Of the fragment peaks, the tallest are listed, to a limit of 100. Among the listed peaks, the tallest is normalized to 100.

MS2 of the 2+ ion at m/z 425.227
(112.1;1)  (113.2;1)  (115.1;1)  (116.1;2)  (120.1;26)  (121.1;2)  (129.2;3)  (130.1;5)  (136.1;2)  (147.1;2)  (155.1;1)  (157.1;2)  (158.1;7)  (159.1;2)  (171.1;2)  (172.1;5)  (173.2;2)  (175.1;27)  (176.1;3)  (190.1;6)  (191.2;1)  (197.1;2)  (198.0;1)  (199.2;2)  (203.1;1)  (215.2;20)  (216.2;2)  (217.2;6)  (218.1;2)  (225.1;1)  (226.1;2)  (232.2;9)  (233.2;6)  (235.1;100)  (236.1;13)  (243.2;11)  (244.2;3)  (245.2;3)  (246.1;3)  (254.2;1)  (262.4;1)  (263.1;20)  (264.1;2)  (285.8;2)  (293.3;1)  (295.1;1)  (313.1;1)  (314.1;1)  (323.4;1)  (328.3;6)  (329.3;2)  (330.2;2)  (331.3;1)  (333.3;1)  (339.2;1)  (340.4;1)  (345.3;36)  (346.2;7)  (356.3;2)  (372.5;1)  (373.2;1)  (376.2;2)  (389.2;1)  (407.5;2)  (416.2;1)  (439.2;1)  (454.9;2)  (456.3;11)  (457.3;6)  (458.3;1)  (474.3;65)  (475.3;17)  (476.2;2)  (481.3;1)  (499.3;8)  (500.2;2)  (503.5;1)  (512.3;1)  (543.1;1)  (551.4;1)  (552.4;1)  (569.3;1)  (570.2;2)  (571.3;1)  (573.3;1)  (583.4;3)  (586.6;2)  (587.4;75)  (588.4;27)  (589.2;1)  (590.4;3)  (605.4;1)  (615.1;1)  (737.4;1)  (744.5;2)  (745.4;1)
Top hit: DFIEIGR
Estimated probability: 99%
Modified residues: none
Share of listed intensity explained: 71%
Bonds covered: 5 of 6
Observed mass: 848.439 Da
Residues the ladder does not order: D1-F2
Fragment matches:
120.1,F immonium
158.1,y1-NH3
175.1,y1
215.2,y2-NH3
232.2,y2
235.1,a2
245.2,b2-H2O
263.1,b2
328.3,y3-NH3
345.3,y3
456.3,y4-H2O
474.3,y4
475.3,y4 isotope
587.4,y5
588.4,y5 isotope
590.4,a5

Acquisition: Digestion was done with trypsin. Note that the data were acquired on Orbitrap Fusion with HCD fragmentation. The fragment scans are low resolution (about ±0.5 m/z).